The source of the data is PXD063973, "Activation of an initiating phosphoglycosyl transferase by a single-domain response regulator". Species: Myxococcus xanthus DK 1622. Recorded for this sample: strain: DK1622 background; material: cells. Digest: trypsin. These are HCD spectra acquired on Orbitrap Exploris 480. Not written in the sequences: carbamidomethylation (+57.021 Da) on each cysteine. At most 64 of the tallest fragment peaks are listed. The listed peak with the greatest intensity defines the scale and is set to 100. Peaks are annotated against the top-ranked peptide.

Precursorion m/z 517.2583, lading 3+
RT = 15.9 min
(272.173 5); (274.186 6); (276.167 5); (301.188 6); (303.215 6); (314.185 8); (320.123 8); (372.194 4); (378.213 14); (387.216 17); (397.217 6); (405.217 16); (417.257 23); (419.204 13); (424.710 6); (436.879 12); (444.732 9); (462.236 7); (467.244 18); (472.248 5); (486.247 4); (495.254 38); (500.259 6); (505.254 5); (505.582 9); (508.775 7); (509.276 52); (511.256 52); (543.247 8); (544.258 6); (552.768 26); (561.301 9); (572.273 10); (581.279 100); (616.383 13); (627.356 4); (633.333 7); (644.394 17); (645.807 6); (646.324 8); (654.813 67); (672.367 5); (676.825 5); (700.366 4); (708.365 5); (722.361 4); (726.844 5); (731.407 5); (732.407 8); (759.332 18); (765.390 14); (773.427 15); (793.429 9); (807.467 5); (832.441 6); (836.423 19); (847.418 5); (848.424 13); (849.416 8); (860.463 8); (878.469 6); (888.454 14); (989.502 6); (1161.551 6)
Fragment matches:
303.215	y2
417.257	y3
773.427	y6
387.216	y6++
888.454	y7
444.732	y7++
989.502	y8
495.254	y8++
552.768	y9++
1161.551	y10
581.279	y10++
654.813	y11++
436.879	y11+++
627.356	y5-NH3
314.185	y5-NH3++
378.213	y6-H2O++
486.247	y8-H2O++
544.258	y9-NH3++
572.273	y10-H2O++
645.807	y11-H2O++
372.194	b3-NH3
759.332	b7-H2O
511.256	prec-H2O+++
320.123	FGD internal
What it could be:
1. QLFGDTDEQVNKR, 99%
Modified residues: none
Elemental formula: C65H104N20O24
Precursor error: -0.1 ppm
Bond coverage: 8 of 12
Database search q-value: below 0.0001
From protein: Triosephosphate isomerase (tpiA, Q1D8I9)
Location: 105-117
Species: Myxococcus xanthus
Measured neutral mass: 1548.753 Da
Stretches of unproven order: Q1-L2, E8-V10, K12-R13
Likely also present: RFDTLVQR, 2+, precursor 517.79. Ions: b3 419.204, b5 633.333, y6 731.407, b6 732.407, b7 860.463, y7 878.469